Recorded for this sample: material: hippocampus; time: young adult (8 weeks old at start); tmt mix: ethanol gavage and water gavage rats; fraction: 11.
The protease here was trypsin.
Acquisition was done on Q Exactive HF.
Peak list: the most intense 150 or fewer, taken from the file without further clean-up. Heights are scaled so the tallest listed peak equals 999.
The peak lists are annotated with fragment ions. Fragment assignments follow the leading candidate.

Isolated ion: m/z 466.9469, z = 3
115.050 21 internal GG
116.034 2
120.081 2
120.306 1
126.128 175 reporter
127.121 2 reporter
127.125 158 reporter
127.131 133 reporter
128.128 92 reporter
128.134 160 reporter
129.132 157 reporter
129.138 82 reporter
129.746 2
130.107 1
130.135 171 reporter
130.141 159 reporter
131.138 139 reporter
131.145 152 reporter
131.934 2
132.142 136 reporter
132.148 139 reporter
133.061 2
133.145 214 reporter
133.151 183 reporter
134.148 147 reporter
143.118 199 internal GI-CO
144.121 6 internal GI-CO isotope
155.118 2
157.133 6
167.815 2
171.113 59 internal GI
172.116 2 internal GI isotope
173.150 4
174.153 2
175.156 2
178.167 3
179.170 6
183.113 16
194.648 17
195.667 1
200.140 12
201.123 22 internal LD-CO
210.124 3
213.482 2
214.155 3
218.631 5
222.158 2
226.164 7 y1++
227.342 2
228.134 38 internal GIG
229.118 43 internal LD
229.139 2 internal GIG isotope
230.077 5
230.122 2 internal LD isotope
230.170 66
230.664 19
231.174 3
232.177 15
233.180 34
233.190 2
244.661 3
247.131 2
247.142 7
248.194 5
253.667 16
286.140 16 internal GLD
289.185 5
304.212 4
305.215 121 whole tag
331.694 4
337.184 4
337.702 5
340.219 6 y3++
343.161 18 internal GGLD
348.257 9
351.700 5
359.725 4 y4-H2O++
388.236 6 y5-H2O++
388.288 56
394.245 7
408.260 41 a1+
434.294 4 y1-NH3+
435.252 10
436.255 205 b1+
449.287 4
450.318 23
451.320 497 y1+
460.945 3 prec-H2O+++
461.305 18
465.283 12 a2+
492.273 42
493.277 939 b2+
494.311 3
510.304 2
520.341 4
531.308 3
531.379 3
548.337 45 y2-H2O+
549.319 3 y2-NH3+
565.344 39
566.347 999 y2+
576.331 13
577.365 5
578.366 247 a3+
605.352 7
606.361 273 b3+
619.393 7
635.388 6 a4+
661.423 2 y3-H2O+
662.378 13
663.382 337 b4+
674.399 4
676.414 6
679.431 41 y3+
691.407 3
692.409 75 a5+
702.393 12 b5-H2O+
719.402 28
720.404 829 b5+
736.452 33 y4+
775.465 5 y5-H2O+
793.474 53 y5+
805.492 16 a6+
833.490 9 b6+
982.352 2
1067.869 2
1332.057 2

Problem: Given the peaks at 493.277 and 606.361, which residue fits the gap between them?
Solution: The gap comes to 113.084. The residue that fits is leucine or isoleucine (L/I), residue mass 113.084.

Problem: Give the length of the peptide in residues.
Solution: Number of residues: 8.

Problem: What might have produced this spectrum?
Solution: {"(+304.21)-MGIGGLDK(+304.21)": 0.99}

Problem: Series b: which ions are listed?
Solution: b1, b2, b3, b4, b5 and b6.

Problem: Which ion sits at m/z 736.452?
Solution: The ion y4+ accounts for m/z 736.452: the last 4 residues (GLDK), charge 1+.

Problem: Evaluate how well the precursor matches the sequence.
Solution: From the calculated m/z, 466.9472, an error of -0.6 ppm follows.

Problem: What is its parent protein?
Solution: Vesicle-fusing ATPase (Nsf, Q9QUL6), residues 218 to 225.